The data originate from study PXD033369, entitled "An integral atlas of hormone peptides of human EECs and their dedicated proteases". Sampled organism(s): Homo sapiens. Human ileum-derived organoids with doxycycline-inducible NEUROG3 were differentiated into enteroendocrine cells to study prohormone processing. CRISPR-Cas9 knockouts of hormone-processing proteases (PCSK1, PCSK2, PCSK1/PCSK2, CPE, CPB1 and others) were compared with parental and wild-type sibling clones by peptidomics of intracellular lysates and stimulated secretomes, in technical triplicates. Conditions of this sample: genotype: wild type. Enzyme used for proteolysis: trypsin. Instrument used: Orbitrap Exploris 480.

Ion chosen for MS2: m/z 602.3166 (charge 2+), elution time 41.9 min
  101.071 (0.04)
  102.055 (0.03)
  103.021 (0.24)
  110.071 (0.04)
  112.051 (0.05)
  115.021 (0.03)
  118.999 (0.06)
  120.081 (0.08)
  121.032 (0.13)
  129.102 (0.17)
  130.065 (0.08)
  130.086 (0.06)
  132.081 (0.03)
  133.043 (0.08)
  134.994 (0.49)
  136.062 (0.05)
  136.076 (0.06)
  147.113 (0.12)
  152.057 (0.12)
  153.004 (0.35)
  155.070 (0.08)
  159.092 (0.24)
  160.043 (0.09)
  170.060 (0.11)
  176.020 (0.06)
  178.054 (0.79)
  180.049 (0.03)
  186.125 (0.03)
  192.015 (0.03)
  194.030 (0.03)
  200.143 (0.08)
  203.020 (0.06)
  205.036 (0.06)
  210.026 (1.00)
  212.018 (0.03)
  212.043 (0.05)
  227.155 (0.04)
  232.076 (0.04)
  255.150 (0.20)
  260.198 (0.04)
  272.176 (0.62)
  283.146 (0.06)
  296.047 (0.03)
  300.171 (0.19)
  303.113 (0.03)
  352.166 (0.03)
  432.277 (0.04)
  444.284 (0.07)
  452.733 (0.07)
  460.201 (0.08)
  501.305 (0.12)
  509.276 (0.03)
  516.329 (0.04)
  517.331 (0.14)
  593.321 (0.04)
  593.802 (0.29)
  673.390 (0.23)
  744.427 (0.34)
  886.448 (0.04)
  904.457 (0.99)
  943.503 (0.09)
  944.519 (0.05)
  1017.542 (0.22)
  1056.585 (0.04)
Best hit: WLC(+57.02)AATGPSIK
Match confidence: confident
Modifications: carbamidomethylation on C3; Molecular formula: C54H86N14O15S; Precursor error: +5.7 ppm; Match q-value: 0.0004; Protein: Small ribosomal subunit protein RACK1 (RACK1, P63244); Organism: Homo sapiens; Termini: one end was not made by the enzyme; Residues the ladder does not order: A5-T6, P8-S9
Peak labels: 129.102 [y1-H2O], 130.086 [y1-NH3], 133.043 [imm(C(cam))], 147.113 [y1], 159.092 [imm(W)], 232.076 [int C(+57.02)A], 260.198 [y2], 272.176 [a2], 300.171 [b2], 303.113 [int C(+57.02)AA], 444.284 [y4], 452.733 [y9++], 460.201 [b3], 501.305 [y5], 509.276 [y10++], 593.802 [p-NH3++], 673.390 [y7], 744.427 [y8], 886.448 [y9-H2O], 904.457 [y9], 1017.542 [y10]